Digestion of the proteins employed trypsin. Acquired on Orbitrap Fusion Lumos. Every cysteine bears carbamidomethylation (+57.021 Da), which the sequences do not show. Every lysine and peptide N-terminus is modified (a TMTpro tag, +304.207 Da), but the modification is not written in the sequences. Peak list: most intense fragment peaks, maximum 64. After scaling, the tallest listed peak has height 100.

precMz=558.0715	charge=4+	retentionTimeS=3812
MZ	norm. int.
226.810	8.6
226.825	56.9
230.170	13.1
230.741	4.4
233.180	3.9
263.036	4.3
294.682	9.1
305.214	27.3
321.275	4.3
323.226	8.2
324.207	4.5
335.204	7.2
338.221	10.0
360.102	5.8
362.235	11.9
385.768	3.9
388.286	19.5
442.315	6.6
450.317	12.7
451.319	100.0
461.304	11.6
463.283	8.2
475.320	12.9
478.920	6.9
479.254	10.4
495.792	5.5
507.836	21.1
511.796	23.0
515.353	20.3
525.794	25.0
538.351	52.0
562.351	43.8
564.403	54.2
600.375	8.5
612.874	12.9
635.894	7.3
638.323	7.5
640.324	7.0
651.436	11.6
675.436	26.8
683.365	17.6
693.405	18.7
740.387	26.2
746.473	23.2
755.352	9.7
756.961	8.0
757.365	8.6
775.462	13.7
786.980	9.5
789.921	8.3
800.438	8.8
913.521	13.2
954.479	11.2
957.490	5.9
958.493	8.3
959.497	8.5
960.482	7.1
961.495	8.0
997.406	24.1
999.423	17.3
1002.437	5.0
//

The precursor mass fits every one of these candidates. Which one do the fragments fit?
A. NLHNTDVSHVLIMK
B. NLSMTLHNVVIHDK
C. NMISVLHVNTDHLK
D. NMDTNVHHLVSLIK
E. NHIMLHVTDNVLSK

E

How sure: 0.99
Peak annotations: y1 (451.32) | y2 (538.35) | intact tag (305.21) | b10^2 (740.39) | b6^2 (525.79) | b9^2 (683.37) | b5 (913.52) | y3 (651.44) | b4 (800.44) | b11^2 (789.92) | b3^2 (335.20)